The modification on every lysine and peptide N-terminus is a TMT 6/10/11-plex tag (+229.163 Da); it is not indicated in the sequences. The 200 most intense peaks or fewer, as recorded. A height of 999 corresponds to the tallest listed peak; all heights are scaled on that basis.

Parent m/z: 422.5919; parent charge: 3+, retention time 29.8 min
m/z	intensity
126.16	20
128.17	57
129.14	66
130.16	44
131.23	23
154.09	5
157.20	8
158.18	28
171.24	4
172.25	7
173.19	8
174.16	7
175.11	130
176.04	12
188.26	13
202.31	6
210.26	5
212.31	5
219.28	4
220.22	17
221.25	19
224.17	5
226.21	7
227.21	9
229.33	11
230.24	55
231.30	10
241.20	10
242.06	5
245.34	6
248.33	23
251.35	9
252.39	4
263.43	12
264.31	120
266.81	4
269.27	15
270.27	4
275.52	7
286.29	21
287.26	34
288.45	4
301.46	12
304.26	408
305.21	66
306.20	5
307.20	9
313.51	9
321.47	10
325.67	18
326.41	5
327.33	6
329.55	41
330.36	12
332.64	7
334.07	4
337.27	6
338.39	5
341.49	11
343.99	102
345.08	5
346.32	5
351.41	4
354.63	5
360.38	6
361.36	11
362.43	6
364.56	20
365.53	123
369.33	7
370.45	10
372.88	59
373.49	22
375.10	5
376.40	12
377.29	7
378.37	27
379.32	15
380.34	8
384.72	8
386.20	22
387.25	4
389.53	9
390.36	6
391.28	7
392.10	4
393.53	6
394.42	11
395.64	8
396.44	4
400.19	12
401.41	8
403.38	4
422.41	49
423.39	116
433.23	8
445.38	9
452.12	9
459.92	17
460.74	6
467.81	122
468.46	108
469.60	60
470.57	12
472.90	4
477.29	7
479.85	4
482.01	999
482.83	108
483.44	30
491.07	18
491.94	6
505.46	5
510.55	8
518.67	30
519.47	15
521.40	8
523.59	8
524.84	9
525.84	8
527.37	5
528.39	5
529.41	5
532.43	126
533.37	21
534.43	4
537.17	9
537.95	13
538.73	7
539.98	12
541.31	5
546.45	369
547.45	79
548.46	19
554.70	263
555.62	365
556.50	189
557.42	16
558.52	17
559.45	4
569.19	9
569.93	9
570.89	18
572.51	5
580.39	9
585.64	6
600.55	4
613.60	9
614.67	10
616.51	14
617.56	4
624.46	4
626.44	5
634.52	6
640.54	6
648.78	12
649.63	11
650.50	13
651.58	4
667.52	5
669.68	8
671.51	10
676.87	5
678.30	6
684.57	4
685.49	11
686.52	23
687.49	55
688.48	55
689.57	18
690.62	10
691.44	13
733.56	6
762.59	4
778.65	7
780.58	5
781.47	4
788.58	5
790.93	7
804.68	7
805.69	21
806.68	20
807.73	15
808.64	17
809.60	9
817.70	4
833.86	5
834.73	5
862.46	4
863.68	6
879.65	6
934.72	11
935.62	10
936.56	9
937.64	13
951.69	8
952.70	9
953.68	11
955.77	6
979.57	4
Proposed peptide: VLHNLRER - 95%
Molecular formula: C52[13C]4H97N18[15N]O14; Monoisotopic mass: 1264.7567 Da; Mass error: -2.2 ppm; Explained intensity: 35%; Backbone bonds with an ion: 3 of 7; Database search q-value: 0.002; Measured neutral mass: 1264.754 Da; Cleavage: one end was not made by the enzyme
Peak labels: 482.01 b6++, 304.26 y2, 546.45 b7++, 175.11 y1, 343.99 y5++, 687.49 y5, 158.18 y1-NH3, 286.29 y2-H2O

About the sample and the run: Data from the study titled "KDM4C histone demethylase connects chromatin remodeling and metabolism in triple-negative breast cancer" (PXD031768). Material from Homo sapiens was analysed. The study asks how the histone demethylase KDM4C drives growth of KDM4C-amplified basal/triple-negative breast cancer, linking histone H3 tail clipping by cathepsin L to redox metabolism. Sample details: extract: KDM4C chromatin immunoprecipitation (RIME). Protein cleavage by trypsin. The instrument in this experiment was LTQ Orbitrap Velos; ions were fragmented by CID. Fragment tolerance: 0.5 m/z.